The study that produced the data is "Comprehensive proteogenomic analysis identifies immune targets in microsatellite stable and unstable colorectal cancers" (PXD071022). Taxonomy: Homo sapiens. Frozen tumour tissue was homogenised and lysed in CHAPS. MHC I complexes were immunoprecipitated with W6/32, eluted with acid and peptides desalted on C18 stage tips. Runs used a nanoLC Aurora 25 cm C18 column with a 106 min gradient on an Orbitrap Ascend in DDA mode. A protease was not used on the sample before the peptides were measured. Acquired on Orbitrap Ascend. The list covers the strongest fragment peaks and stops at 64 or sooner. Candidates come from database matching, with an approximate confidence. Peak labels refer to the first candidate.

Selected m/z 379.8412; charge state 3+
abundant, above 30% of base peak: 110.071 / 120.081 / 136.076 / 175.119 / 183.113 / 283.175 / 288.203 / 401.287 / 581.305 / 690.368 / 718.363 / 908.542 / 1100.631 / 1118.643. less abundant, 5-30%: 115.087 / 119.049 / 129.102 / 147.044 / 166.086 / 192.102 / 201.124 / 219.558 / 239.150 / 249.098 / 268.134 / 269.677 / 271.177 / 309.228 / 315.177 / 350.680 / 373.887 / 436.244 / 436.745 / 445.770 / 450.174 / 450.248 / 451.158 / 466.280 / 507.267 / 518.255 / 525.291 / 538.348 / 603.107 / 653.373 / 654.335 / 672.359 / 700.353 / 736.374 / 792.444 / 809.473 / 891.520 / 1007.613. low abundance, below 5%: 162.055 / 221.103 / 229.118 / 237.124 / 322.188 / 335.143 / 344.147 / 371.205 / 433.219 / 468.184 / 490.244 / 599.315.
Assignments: imm. H 110.071; imm. F 120.081; imm. Y 136.076; y1 166.086; b2-NH3 249.098; y2 322.188; b3-H2O 335.143; y3-NH3 433.219; b4-H2O 450.174; y3 450.248; b4-NH3 451.158; b4 468.184; y4-NH3 490.244; y4 507.267
Match: QHSDYGQRF (confidence 0.99)
Mods: none
Formula: C49H68N16O16
Theoretical neutral mass: 1136.4999 Da
Precursor error: +1.6 ppm
Share of listed intensity explained: 18%
Protein match: Kin of IRRE-like protein 1 (KIRREL1, Q96J84)
Location: 741-749
Residues whose order the peaks leave open: Q1-D4
Likely interfering peptide: EVVRDHIIR, 3+, precursor 379.56. Ions: y1 175.119; b2 229.118; y2 288.203; y3 401.287; y4 538.348; b5 599.315; y5 653.373; b6 736.374; y6 809.473; y7 908.542; y8 1007.613